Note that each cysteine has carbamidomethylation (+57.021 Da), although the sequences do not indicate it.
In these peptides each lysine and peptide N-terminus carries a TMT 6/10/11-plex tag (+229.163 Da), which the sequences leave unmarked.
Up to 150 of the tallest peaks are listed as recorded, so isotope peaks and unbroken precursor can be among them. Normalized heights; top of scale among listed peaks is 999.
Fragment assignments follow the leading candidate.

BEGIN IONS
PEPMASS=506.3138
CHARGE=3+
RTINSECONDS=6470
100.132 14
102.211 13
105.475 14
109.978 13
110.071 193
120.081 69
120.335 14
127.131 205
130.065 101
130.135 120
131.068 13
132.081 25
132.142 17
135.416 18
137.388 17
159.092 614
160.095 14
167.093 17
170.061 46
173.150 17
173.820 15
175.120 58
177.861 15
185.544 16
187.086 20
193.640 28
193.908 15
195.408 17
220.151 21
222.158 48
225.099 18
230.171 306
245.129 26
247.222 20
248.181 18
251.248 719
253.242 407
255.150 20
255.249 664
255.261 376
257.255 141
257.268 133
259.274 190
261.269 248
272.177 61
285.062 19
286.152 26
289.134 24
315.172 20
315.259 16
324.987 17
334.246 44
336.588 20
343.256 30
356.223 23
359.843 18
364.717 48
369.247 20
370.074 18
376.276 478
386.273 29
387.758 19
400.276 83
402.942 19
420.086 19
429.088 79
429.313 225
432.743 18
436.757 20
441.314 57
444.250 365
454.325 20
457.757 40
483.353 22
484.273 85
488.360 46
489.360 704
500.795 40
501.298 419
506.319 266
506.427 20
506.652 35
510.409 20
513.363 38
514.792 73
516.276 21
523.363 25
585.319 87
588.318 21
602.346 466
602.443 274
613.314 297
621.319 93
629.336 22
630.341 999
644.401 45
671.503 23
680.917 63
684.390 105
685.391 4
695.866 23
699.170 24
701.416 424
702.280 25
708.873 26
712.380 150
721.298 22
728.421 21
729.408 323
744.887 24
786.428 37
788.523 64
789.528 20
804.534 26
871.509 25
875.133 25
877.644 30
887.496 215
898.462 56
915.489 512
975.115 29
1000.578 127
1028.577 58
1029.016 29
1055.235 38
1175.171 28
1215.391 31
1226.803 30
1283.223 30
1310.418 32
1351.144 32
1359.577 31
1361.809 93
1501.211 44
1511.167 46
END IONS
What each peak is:
  376.276 y1 +K
  489.360 y2 +L
  602.443 y3 +I
  788.523 y4 +W
  386.273 b1 +R
  193.640 b1(2+)
  501.298 b2 +N[+0.9840]
  630.341 b3 +E
  729.408 b4 +V
  915.489 b5 +W
  1028.577 b6 +I
  514.792 b6(2+)
  484.273 b2-NH3
  613.314 b3-NH3
  712.380 b4-NH3
  898.462 b5-NH3
  602.346 a3
  701.416 a4
  887.496 a5
  1000.578 a6
  159.092 Imm-W
  230.171 whole tag
  127.131 reporter
  130.135 reporter
  160.095 Imm-W isotope
  789.528 y4 isotope
Proposed peptides:
#1 RN[+0.9840]EVWILK 99%
Formula: C65[13C]8H119N15[15N]2O17
Calculated monoisotopic mass: 1515.9179 Da
Mass error: +1.1 ppm
Explained intensity: 50%
Cleavages seen: 7 of 7
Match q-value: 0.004
Protein: Heme binding protein 2 (A0A3Q2G4X8)
Protein positions: 180-187
Protein's organism: Cyprinodon variegatus
Residues the ladder does not order: none

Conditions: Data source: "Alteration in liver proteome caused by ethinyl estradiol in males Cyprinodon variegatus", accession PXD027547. The origin of the sample is Cyprinodon variegatus. Sample details: run type: fraction series; material: liver; sex: male; TMT mix: 5 ethinyl estradiol 100 ng/L pools and 5 solvent control (DMSO) pools; time: 7 days exposure. Protein digestion was performed with trypsin. The peptides were measured on LTQ Orbitrap Elite.